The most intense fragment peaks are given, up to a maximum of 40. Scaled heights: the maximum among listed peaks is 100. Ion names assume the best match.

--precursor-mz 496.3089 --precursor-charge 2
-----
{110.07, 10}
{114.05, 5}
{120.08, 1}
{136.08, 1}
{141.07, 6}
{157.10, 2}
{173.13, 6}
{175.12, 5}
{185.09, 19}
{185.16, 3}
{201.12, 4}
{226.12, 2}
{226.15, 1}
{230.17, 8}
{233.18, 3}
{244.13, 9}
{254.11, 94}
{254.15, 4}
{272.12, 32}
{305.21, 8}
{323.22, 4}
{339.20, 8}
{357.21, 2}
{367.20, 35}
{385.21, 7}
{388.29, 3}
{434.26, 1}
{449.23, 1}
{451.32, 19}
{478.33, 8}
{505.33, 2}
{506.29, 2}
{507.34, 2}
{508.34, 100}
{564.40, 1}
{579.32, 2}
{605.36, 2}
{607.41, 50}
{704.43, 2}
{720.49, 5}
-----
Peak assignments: 114.05 = b1, 157.10 = a2, 173.13 = SL-CO internal, 185.09 = b2, 201.12 = SL internal, 244.13 = a3, 254.11 = b3-H2O, 272.12 = b3, 305.21 = intact tag, 357.21 = a4, 367.20 = b4-H2O, 385.21 = b4, 451.32 = y1, 508.34 = y2, 607.41 = y3, 720.49 = y4
Candidates:
#1 [Acetyl]-AASLVGK[TMTpro] [99%]
Molecular formula: C38[13C]7H79N9[15N]2O13
Error: -0.2 ppm
Bonds covered: 6 of 6
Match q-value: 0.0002
Order taken from the database: none

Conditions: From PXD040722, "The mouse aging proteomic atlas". The sample derives from Mus musculus. Recorded for this sample: strain: C57BL/6J; genotype: wild type; mixed in run: ages 6, 15, 24 and 30 months. Cleavage enzyme: trypsin. Instrument of acquisition: Orbitrap Fusion Lumos.